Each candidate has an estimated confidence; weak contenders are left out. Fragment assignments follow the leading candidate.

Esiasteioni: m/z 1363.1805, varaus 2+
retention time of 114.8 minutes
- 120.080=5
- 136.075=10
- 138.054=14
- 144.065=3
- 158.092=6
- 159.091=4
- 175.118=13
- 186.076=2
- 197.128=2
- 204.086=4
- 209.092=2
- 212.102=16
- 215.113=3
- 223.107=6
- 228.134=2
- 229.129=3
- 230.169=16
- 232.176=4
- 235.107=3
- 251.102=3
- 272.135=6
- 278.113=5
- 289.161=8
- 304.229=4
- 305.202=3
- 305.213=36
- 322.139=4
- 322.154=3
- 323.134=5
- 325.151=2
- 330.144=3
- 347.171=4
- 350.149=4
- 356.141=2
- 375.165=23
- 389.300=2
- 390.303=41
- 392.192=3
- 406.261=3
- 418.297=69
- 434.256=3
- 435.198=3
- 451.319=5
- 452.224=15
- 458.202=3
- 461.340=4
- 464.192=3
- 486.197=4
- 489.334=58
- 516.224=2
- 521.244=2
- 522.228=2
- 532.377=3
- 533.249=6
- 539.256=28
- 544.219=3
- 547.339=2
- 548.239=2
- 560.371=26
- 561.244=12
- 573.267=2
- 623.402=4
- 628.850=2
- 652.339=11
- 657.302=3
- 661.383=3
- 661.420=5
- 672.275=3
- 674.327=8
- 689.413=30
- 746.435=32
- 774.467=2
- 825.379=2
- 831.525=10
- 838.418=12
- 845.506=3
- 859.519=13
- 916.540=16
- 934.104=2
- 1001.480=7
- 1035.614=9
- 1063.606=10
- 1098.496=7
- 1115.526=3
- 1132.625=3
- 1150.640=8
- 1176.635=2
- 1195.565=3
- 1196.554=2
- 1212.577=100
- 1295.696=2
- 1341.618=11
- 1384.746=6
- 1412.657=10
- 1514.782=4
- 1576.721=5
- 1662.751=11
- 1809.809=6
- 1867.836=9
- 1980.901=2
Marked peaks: imm(F) 120.080, imm(Y) 136.075, y1-NH3 158.092, imm(W) 159.091, y1 175.118, int. PN 212.102, y2-NH3 215.113, int. SY-CO 223.107, int. GLG 228.134, int. FS 235.107, int. SY 251.102, y3-NH3 272.135, int. NY 278.113, y3 289.161, tag ion 305.213, int. SYA 322.139, int. YW-CO 322.154, int. YW 350.149, int. PNY 375.165, a1 390.303, b1 418.297, y4-NH3 435.198, y4 452.224, a2 461.340, int. NYW 464.192, b2 489.334, y5-H2O 521.244, y5-NH3 522.228, a3 532.377, y5 539.256, b3 560.371, int. PNYW 561.244, y6 652.339, a4 661.420, int. PNYWI 674.327, b4 689.413, b5 746.435, a6 831.525, y7 838.418, b6 859.519, b7 916.540, y8 1001.480, a8 1035.614, b8 1063.606, y9-NH3 1098.496, y9 1115.526, b9-H2O 1132.625, b9 1150.640, y10 1212.577, b10-H2O 1295.696, y11 1341.618, b11 1384.746, y12 1412.657, y14 1662.751, y15 1809.809
Top hit: (tmtpro)-LAAEGLGFSYAEPNYWISYGGR (secure, 99%)
PTMs: a TMTpro tag on the N-terminus
Monoisotopic mass: 2724.3509 Da
Mass error: -1.6 ppm
Order not fixed by the main ion series: none

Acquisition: Sample species: Mus musculus. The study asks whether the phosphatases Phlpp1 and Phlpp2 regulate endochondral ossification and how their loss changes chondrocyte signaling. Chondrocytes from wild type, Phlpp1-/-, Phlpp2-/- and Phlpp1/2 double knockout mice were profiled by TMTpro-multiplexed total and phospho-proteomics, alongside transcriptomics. The sample: material: chondrocytes; extract: total protein (unenriched); fraction: 11. The protease used was trypsin. Measurements were performed with Orbitrap Fusion Lumos as the instrument.